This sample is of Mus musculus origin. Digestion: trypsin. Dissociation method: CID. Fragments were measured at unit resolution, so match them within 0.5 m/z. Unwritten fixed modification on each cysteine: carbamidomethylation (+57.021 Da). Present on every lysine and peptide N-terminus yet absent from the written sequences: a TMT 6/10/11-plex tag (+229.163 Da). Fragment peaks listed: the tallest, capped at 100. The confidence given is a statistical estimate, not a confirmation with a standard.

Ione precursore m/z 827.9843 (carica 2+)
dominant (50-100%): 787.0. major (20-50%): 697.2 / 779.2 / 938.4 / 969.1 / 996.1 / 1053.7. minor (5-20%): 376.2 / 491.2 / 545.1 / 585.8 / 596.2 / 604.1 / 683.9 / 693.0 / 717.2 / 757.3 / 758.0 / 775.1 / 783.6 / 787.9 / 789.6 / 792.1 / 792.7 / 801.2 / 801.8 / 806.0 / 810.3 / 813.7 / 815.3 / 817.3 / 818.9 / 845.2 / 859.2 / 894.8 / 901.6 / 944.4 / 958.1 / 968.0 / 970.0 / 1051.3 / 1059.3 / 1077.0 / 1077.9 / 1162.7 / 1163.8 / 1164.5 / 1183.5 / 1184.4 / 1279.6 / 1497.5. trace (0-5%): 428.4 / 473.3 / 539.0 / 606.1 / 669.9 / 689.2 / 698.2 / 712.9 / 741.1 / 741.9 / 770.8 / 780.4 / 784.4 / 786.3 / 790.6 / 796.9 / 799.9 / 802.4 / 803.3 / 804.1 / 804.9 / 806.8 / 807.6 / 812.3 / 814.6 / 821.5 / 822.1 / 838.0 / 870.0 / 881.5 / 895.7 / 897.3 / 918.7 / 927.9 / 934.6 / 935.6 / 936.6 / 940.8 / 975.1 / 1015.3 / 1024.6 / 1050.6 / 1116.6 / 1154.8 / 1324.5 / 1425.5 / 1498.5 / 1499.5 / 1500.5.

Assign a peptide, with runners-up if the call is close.
TCLLQITGYK
Conf.: 99%

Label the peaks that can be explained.
- y1, 376.2
- b2, 491.2
- y2, 539.0
- y3, 596.2
- b3, 604.1
- a4, 689.2
- y4, 697.2
- y4+i, 698.2
- b4, 717.2
- y5, 810.3
- p-H2O^2, 818.9
- b5, 845.2
- y6, 938.4
- b6, 958.1
- b7, 1059.3
- b8, 1116.6
- y8, 1164.5
- b9, 1279.6
- y9, 1324.5

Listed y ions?
y1, y2, y3, y4, y5, y6, y8 and y9.

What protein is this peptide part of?
ELMO domain-containing protein 2 (Elmod2, Q8BGF6), residues 97 to 106.

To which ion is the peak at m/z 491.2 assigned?
Ion b2 is the peak at m/z 491.2: the first 2 residues (TC), charge 1+.

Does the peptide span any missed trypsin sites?
Missed cleavages: none.